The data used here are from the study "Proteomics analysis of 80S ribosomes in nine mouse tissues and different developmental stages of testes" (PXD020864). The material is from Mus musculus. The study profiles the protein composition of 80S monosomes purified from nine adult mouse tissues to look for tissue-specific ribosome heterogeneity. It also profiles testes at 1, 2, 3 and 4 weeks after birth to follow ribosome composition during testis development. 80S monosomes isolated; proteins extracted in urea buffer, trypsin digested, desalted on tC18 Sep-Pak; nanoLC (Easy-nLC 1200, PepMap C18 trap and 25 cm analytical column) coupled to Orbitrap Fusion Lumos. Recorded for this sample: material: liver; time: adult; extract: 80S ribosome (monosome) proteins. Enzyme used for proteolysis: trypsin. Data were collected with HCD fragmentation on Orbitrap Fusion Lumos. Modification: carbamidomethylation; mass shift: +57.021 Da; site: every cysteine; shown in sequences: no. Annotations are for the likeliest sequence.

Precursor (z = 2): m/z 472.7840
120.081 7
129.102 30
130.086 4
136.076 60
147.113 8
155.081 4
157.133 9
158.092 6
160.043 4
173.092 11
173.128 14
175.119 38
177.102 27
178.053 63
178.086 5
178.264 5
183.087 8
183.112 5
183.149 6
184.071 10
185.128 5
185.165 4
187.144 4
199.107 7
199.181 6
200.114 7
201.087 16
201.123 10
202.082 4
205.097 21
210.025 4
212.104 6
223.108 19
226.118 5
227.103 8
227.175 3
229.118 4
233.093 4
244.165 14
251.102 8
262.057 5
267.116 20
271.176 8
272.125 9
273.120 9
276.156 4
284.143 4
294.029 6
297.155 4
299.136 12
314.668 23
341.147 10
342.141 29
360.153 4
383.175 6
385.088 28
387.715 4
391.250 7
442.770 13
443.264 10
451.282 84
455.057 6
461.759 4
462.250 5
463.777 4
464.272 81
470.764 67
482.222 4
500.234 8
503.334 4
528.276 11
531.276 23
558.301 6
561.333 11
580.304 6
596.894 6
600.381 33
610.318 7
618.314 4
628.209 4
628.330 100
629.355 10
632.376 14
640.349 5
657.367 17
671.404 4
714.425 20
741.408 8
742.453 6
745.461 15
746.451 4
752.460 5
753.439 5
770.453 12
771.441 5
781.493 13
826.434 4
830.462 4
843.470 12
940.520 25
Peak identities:
175.119 → y1
561.333 → y5
632.376 → y6
745.461 → y7
200.114 → b1
558.301 → b5
657.367 → b6
770.453 → b7
158.092 → y1-NH3
271.176 → y2-NH3
640.349 → b6-NH3
753.439 → b7-NH3
742.453 → a7
463.777 → p-H2O 2+
464.272 → p-NH3 2+
Matches:
- (+43.01)-RLASSVLR (confidence 0.70)